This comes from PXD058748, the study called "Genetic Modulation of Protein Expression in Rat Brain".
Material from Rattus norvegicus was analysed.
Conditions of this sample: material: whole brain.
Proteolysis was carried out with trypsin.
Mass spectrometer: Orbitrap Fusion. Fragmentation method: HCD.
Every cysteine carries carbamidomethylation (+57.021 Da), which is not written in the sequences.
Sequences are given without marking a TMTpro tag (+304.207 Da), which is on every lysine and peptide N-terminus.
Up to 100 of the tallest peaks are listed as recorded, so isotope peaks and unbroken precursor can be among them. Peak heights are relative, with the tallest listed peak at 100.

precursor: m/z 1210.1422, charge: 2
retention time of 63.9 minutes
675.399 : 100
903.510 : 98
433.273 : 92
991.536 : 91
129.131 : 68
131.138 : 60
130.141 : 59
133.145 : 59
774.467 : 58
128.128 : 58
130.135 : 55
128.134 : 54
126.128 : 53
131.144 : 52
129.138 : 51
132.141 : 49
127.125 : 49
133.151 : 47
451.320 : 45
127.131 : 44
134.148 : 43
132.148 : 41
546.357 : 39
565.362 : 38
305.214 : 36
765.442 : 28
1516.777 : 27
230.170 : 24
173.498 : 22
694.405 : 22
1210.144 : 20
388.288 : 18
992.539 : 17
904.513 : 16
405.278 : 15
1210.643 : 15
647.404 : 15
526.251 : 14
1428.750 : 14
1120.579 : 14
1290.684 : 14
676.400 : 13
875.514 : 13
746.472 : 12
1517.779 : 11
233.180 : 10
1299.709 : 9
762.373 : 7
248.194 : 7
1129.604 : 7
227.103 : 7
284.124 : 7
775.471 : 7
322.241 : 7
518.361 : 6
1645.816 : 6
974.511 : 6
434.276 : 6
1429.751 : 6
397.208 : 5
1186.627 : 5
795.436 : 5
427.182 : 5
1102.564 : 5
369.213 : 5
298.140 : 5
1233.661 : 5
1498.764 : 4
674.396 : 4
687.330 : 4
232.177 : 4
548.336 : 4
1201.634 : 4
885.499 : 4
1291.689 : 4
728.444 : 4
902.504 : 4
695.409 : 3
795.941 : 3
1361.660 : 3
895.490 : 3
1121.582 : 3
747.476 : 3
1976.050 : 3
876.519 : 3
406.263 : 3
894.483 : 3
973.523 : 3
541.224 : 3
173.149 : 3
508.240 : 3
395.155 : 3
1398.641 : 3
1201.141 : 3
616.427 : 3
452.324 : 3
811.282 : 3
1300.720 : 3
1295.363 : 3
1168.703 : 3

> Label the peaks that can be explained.
y1 451.320, y2 565.362, y3 694.405, y4 765.442, y5 894.483, y6 991.536, y7 1120.579, y8 1233.661, y9 1290.684, y11 1516.777, y12 1645.816, b1 433.273, b2 546.357, b3 675.399, b4 774.467, b5 903.510, b7 1129.604, b8 1186.627, b9 1299.709, b10 1428.750, y2-NH3 548.336, y6-H2O 973.523, y6-NH3 974.511, y7-H2O 1102.564, y11-H2O 1498.764, b5-H2O 885.499, a1 405.278, a2 518.361, a3 647.404, a4 746.472, a5 875.514, parent-H2O²⁺ 1201.141, parent²⁺ 1210.144, int. EP 227.103, int. PEG 284.124, int. PEA 298.140, int. PEGL 397.208, int. EPEA 427.182, int. PEGLE 526.251, int. PEAEN 541.224, tag ion 305.214, tag reporter 126.128, tag reporter 127.125, tag reporter 127.131, tag reporter 128.128, tag reporter 128.134, tag reporter 129.131, tag reporter 129.138, tag reporter 130.135, tag reporter 130.141, tag reporter 131.138, tag reporter 131.144, tag reporter 132.141, tag reporter 132.148, tag reporter 133.145, tag reporter 133.151, tag reporter 134.148, b1 iso1 434.276, y1 iso1 452.324, b3 iso1 676.400, y3 iso1 695.409, a4 iso1 747.476, b4 iso1 775.471, a5 iso1 876.519, y5 iso1 895.490, b5 iso1 904.513, y6 iso1 992.539, y7 iso1 1121.582, parent-H2O²⁺ iso1 1201.634, parent²⁺ iso1 1210.643, y9 iso1 1291.689, b9 iso1 1300.720, b10 iso1 1429.751, y11 iso1 1517.779

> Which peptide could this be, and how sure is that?
#1 QLEVEPEGLEPEAENK (99%)

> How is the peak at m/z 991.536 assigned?
The annotation at m/z 991.536 is y6, which stands for the last 6 residues (PEAENK), charge 1+.

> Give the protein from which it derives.
Lon protease homolog, mitochondrial (Lonp1, Q924S5), residues 207 to 222.

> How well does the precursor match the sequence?
The error is -3.2 ppm relative to the theoretical m/z of 1210.1460.

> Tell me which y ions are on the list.
y1, y2, y3, y4, y5, y6, y7, y8, y9, y11 and y12.